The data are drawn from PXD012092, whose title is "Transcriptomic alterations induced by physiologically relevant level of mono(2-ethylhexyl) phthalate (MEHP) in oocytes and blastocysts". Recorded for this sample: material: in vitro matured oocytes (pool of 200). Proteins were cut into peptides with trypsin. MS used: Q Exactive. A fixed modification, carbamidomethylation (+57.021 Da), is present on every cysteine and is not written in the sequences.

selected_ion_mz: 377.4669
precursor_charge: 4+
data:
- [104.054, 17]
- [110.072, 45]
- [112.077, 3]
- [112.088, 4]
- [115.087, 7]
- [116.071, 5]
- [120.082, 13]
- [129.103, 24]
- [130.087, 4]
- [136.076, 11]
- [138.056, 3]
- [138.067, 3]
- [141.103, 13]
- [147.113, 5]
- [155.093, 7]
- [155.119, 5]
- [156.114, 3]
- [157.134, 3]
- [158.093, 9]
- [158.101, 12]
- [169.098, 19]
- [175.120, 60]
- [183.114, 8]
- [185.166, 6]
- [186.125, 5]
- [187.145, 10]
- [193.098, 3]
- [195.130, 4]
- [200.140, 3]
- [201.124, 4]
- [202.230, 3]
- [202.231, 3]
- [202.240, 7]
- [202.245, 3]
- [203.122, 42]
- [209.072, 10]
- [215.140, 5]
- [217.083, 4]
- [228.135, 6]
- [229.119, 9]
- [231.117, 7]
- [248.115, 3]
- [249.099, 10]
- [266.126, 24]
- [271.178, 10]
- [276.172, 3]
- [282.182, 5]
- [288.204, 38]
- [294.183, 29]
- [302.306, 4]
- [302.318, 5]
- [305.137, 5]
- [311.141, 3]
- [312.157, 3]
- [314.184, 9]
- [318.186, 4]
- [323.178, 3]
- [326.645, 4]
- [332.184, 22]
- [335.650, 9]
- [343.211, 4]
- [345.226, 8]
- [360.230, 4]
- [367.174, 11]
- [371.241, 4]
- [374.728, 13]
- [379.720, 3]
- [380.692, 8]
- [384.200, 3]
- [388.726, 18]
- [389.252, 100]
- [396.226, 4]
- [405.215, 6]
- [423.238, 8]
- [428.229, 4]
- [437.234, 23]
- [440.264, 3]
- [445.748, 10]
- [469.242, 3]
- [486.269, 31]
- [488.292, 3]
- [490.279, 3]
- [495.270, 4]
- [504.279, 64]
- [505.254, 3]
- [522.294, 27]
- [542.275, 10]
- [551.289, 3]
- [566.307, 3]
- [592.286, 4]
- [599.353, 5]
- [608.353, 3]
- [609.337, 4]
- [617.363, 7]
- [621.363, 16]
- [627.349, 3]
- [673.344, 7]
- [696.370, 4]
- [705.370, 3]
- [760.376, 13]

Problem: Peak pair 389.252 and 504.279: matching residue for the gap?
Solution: The interval measures 115.027 and matches aspartate (D), residue mass 115.027.

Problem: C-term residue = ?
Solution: Arginine, i.e. R.

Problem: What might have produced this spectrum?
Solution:
* HQTKPALNLDTLR: confident, 99%

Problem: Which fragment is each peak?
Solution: immonium H = 110.072, immonium R-NH3 = 112.088, int(PA-CO) = 141.103, y1-NH3 = 158.093, int(PA) = 169.098, y1 = 175.120, y3-H2O 2+ = 186.125, int(TL-CO) = 187.145, y3 2+ = 195.130, int(LN-CO) = 200.140, int(LD-CO) = 201.124, int(TL) = 215.140, int(DT) = 217.083, int(LN) = 228.135, int(LD) = 229.119, b2-H2O = 248.115, b2-NH3 = 249.099, b2 = 266.126, y2-NH3 = 271.178, int(PAL) = 282.182, y2 = 288.204, b6-H2O 2+ = 323.178, b6 2+ = 332.184, b3 = 367.174, y3-H2O = 371.241, b7-H2O 2+ = 379.720, b7 2+ = 388.726, y3 = 389.252, int(PALN) = 396.226, b8-NH3 2+ = 437.234, b8 2+ = 445.748, y4-H2O = 486.269, b4 = 495.270, y4 = 504.279, b10-NH3 2+ = 551.289, y5-H2O = 599.353, y5 = 617.363, y11 2+ = 621.363

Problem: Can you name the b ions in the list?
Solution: b2, b3, b4, b6, b7 and b8.